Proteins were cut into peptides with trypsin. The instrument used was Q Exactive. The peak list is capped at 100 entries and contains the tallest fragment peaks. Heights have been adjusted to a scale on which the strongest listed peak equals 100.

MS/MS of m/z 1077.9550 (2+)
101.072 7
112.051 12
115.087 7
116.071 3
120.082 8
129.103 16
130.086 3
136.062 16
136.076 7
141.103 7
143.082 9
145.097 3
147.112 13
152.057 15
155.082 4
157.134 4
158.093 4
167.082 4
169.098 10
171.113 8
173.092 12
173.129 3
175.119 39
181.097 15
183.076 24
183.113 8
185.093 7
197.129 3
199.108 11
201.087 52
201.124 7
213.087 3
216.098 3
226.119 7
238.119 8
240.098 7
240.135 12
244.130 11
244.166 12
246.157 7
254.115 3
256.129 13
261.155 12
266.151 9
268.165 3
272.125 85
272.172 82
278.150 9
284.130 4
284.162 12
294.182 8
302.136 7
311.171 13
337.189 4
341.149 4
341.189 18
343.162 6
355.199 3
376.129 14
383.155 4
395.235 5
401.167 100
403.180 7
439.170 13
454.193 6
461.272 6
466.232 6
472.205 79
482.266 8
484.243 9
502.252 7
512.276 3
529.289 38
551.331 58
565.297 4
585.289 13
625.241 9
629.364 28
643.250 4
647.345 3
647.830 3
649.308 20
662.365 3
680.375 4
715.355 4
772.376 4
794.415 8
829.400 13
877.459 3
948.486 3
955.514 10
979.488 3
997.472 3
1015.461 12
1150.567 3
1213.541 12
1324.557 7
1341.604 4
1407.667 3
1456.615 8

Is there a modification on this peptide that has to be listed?
Yes, the peptide has phosphorylation on S9.

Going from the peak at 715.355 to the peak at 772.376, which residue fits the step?
Between the peaks lies a gap of 57.021, matching glycine (G), for which the residue mass is 57.021.

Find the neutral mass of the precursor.
2153.895 Da, obtained as 2 × (m/z − 1.00728).

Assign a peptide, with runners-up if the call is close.
VTTAEVDQS[+79.9663]EGEGGGEPWAR 99%

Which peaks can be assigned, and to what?
175.119: y_1, 246.157: y_2, 529.289: y_4, 715.355: y_6, 772.376: y_7, 829.400: y_8, 1015.461: y_10, 201.124: b_2, 502.252: b_5, 158.093: y_1-NH3, 1456.615: y_14-H3PO4, 183.113: b_2-H2O, 284.162: b_3-H2O, 355.199: b_4-H2O, 484.243: b_5-H2O, 173.129: a_2, 101.072: imm(Q)

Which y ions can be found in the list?
y1, y2, y4, y6, y7, y8 and y10.

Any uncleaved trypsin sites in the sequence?
Zero.

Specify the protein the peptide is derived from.
Phospholipid-transporting ATPase (NCU03592, Q7S7W1), residues 399 to 418.